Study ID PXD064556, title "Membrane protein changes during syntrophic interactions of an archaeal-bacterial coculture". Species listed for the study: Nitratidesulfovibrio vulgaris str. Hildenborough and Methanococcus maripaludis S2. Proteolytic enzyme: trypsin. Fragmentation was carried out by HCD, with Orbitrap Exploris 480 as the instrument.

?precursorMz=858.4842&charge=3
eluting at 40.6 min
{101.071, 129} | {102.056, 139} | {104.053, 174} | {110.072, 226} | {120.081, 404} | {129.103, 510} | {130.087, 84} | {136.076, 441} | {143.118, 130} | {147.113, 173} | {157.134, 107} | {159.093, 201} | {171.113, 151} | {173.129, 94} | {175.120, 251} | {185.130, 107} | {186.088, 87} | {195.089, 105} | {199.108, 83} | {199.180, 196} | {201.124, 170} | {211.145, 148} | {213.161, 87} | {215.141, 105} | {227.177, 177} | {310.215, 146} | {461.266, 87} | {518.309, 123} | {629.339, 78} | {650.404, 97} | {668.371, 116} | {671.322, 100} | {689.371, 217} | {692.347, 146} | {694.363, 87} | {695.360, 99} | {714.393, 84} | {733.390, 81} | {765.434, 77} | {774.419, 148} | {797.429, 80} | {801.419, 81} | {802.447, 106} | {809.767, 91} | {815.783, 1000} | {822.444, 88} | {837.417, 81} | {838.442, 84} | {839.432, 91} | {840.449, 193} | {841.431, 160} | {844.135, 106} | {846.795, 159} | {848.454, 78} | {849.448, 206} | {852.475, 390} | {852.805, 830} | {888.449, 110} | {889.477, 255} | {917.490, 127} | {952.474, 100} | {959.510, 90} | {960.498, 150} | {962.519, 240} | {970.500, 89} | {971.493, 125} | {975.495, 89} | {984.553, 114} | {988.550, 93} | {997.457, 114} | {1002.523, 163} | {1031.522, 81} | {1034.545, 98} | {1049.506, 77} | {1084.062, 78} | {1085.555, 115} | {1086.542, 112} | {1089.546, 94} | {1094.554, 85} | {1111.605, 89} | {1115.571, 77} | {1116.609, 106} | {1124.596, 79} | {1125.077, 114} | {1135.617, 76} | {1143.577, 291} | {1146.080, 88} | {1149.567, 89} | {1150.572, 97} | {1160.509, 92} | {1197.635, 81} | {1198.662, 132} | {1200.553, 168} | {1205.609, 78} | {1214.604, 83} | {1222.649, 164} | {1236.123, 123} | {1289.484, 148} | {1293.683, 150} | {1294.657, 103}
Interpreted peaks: 147.113: y1 | 650.404: y5 | 765.434: y6 | 461.266: y7^2+ | 668.371: y11^2+ | 797.429: y13^2+ | 960.498: y17^2+ | 171.113: b2 | 962.519: b18^2+ | 1084.062: b20^2+ | 129.103: y1-H2O | 130.087: y1-NH3 | 1115.571: y20-NH3^2+ | 143.118: a2 | 852.475: precursor-H2O^3+ | 852.805: precursor-NH3^3+ | 102.056: Imm-E | 120.081: Imm-F
Peptide call: GLRDLVAVVGEEALTERDRSFLK (prob. 0.90)
Modifications: none; Formula: C112H189N33O36; Calculated mass: 2572.3973 Da; Error: +13.0 ppm; Backbone bonds with an ion: 9 of 22; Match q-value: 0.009; Source protein: A-type ATP synthase subunit B (atpB, Q6LYE6); Species: Methanococcus maripaludis; Measured neutral mass: 2572.431 Da; Order not shown by the fragments: G1-L2, R3-V6, A7-G10, A13-E16, R19-S20, F21-L22